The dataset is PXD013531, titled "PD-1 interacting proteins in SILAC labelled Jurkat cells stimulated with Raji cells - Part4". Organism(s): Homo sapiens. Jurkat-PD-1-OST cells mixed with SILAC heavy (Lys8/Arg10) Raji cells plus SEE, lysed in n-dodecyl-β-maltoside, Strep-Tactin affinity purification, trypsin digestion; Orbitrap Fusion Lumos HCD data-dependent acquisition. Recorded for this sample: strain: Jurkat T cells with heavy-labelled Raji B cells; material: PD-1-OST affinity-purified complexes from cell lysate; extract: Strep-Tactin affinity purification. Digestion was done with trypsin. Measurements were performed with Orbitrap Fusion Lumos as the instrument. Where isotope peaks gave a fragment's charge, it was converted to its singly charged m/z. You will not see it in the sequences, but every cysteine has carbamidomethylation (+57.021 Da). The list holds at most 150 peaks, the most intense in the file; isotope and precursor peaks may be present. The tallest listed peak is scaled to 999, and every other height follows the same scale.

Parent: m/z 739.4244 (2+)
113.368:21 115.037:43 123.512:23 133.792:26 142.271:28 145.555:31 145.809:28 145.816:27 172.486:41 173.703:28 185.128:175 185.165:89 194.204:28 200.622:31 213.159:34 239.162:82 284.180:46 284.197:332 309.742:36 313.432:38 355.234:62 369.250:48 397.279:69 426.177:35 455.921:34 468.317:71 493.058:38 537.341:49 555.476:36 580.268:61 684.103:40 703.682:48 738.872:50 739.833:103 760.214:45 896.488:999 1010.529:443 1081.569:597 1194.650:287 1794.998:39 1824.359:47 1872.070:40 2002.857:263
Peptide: ALVLANPEVSLWR[Label:13C(6)15N(4)] (fairly high)
Modifications: a heavy SILAC label on R13
Elemental formula: C62[13C]6H110N14[15N]4O18
Monoisotopic mass: 1476.8328 Da
Bonds covered: 5 of 12
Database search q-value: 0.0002
Taxon: Homo sapiens
Neutral mass: 1476.834 Da
What each peak is: {"185.128": "b2", "185.165": "LV-CO internal", "213.159": "LV internal", "284.197": "b3", "397.279": "b4", "468.317": "b5", "896.488": "y7", "1010.529": "y8", "1081.569": "y9", "1194.650": "y10"}